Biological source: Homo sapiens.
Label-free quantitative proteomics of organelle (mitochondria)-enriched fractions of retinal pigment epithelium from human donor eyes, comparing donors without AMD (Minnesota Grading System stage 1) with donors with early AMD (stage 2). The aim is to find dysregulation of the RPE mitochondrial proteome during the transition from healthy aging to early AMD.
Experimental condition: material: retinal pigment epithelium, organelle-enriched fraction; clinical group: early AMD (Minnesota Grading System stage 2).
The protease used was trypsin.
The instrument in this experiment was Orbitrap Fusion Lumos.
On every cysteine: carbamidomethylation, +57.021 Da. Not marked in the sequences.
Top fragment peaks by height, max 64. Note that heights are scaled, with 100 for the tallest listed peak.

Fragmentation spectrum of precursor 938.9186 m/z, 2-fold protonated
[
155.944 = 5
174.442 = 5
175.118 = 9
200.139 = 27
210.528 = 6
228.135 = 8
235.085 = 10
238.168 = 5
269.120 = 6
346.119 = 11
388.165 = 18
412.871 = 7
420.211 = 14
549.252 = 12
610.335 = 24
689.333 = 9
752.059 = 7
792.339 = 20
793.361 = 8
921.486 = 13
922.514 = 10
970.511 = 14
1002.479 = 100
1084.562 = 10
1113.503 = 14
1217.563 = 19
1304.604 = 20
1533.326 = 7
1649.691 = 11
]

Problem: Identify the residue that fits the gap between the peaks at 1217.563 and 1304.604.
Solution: It works out to 87.041, which fits serine (S) (residue mass 87.032).

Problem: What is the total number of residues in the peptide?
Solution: 17 amino acid residues.

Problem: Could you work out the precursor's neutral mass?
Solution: 1875.823 Da [(m/z − 1.00728) × 2].

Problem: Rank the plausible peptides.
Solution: NLCGQSSQPLNEEGSEK
Estimated confidence: 99%

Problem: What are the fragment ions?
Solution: {"a2": 200.139, "b2": 228.135, "int CGQ": 346.119, "b3": 388.165, "y4": 420.211, "y5": 549.252, "y7": 792.339, "y9": 1002.479, "y10-NH3": 1113.503, "y11": 1217.563, "y12": 1304.604, "y15": 1649.691}

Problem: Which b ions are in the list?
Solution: b2 and b3.

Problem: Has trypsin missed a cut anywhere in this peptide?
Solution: None were missed.

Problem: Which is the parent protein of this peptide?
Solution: Transmembrane protein 176B (TMEM176B, Q3YBM2), residues 231 to 247.